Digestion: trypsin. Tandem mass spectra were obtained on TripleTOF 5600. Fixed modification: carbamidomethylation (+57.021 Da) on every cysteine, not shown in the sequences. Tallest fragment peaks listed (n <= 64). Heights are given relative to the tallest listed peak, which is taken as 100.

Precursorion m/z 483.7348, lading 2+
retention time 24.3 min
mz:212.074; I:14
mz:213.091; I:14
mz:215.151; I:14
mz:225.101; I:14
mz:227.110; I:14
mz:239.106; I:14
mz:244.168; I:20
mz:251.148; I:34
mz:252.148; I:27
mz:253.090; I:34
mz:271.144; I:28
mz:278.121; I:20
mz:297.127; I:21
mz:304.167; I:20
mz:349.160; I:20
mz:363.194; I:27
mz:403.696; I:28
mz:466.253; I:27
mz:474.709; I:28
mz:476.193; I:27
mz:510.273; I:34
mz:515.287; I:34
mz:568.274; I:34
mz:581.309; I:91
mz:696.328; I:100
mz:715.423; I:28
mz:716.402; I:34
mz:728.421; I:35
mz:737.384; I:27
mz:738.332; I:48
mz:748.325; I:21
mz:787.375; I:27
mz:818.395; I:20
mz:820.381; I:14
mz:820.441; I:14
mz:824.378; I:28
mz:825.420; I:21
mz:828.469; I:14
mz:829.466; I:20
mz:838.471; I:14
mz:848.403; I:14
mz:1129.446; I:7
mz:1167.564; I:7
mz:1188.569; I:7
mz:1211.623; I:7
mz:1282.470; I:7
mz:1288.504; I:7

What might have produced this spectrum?
AAQDAFTSR (prob. 99%)

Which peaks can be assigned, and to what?
y3: 363.19
y4: 510.27
y5: 581.31
y6: 696.33
y7: 824.38
b3: 271.14
y7-18^2: 403.70